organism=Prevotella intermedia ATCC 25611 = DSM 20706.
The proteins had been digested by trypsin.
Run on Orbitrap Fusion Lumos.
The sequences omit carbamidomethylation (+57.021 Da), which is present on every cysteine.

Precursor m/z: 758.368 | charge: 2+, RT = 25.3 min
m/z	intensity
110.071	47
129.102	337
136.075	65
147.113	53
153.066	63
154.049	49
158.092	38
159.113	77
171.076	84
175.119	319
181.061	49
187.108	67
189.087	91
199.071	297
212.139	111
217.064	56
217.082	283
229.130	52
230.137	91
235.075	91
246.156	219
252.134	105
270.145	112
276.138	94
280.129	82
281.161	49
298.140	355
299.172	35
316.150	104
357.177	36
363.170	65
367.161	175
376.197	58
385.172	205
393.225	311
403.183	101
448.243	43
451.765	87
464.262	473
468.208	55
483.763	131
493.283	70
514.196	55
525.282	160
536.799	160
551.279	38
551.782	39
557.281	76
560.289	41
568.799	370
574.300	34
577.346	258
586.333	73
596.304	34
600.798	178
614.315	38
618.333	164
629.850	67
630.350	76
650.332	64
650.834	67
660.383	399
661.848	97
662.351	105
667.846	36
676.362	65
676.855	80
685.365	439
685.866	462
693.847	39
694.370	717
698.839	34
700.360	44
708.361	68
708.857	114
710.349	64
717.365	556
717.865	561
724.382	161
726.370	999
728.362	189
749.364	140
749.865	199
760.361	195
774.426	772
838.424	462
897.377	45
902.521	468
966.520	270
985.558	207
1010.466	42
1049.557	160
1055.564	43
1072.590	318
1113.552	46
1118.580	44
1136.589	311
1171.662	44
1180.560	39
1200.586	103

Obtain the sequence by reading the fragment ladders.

The precursor, m/z 758.368 with charge state 2+, has neutral mass 1514.721 Da.

y-ion ladder, read starting at the C-terminus, from H2O plus a proton (19.018):
y1 175.119: +156.101 = R
y2 246.156: +71.037 = A
y3 393.225: +147.069 = F
y4 464.262: +71.037 = A
y5 577.346: +113.084 = L/I
y6 724.382: +147.036 = M(+15.99)
y7 838.424: +114.042 = N
y8 966.520: +128.096 = K
y9 1113.552: +147.032 = M(+15.99)
y10 1200.586: +87.034 = S
Going from the last y ion to the whole peptide (MH+): 315.14 = residues left unassigned

b ions, from the N-terminus, starting at a proton (1.007):
b2 217.082: +216.075 = possibly D + T, or E + S
b3 316.150: +99.068 = V
b4 403.183: +87.033 = S

Reading, N- to C-terminus: <216.075>VSM[Oxidation]KNM[Oxidation]LAFAR (unresolved stretches are given as masses). Each L may be isoleucine.

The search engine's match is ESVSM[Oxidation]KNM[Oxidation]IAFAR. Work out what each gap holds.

216.075 Da is ES, whose residues add up to 216.075.
Its calculated mass is 1514.722 Da, and the precursor gives 1514.721.

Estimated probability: 99%
What each peak is:
  175.12 y1
  246.16 y2
  393.23 y3
  464.26 y4
  577.35 y5
  724.38 y6
  838.42 y7
  966.52 y8
  483.76 y8++
  1113.55 y9
  557.28 y9++
  1200.59 y10
  600.80 y10++
  650.33 y11++
  693.85 y12++
  217.08 b2
  316.15 b3
  403.18 b4
  158.09 y1-NH3
  229.13 y2-NH3
  376.20 y3-NH3
  660.38 y6-CH4SO
  774.43 y7-CH4SO
  902.52 y8-CH4SO
  451.77 y8-CH4SO++
  1049.56 y9-CH4SO
  525.28 y9-CH4SO++
  1136.59 y10-CH4SO
  568.80 y10-CH4SO++
  618.33 y11-CH4SO++
  661.85 y12-CH4SO++
  199.07 b2-H2O
  298.14 b3-H2O
  385.17 b4-H2O
  614.32 b6-CH4SO
  728.36 b7-CH4SO
  189.09 a2
  726.37 p-CH4SO++
  749.36 p-H2O++
  363.17 internal SM[Oxidation]K
  650.83 y11++ isotope
  662.35 y12-CH4SO++ isotope
  749.87 p-H2O++ isotope